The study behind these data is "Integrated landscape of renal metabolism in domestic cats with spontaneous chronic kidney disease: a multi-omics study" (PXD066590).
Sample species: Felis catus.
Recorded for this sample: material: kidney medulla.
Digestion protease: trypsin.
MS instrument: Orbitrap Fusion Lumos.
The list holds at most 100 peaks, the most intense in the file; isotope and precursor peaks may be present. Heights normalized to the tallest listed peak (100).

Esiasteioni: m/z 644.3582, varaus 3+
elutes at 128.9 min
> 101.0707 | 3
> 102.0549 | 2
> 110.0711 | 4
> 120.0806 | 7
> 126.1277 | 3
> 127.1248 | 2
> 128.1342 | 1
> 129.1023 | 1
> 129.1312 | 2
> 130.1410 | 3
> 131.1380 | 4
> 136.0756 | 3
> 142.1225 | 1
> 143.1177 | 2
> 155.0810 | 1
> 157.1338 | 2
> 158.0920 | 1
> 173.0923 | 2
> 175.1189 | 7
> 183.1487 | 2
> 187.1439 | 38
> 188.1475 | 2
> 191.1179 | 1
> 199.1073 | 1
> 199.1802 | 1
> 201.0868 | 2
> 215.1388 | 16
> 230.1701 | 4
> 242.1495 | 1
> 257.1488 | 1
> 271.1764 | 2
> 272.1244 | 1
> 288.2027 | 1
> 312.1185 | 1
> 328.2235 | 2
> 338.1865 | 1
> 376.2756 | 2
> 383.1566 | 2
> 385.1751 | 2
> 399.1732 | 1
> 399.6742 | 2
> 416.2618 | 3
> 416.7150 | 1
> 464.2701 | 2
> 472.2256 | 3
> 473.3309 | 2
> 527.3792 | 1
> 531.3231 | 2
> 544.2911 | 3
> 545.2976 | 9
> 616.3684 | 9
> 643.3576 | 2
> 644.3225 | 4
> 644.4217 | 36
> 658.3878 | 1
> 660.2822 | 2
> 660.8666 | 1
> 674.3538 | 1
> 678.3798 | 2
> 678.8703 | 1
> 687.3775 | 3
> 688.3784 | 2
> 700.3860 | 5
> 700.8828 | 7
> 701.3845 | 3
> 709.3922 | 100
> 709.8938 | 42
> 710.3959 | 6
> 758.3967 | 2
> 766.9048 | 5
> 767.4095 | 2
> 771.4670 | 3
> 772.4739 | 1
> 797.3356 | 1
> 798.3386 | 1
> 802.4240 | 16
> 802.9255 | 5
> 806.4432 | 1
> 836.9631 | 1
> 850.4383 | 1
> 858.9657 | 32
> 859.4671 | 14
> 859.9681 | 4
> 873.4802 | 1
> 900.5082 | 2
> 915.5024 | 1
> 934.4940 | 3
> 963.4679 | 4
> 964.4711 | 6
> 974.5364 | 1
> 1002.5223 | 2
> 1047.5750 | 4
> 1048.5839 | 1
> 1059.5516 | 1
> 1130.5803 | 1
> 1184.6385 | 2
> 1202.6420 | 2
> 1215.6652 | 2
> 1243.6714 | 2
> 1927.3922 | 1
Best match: TLLADPTYRELIEQLR (99%)
Calculated monoisotopic mass: 1930.0524 Da
Error: +0.2 ppm
Explained intensity: 69%
Backbone bonds with an ion: 13 of 15
Observed mass: 1930.053 Da
Fragment assignments: 175.1189 y1, 288.2027 y2, 416.2618 y3, 545.2976 y4, 658.3878 y5, 771.4670 y6, 900.5082 y7, 660.8666 y10²⁺, 709.3922 y11²⁺, 766.9048 y12²⁺, 802.4240 y13²⁺, 858.9657 y14²⁺, 915.5024 y15²⁺, 215.1388 b2, 328.2235 b3, 158.0920 y1-NH3, 271.1764 y2-NH3, 1202.6420 y9-NH3, 700.3860 y11-H2O²⁺, 700.8828 y11-NH3²⁺, 187.1439 a2, 199.1073 int. PT, 242.1495 int. QL, 101.0707 imm Q, 102.0549 imm E, 136.0756 imm Y, 126.1277 reporter ion, 127.1248 reporter ion, 128.1342 reporter ion, 129.1312 reporter ion, 130.1410 reporter ion, 131.1380 reporter ion, 188.1475 a2 M+1, 701.3845 y11-NH3²⁺ M+1, 709.8938 y11²⁺ M+1, 710.3959 y11²⁺ M+2, 767.4095 y12²⁺ M+1, 772.4739 y6 M+1, 802.9255 y13²⁺ M+1, 859.4671 y14²⁺ M+1, 859.9681 y14²⁺ M+2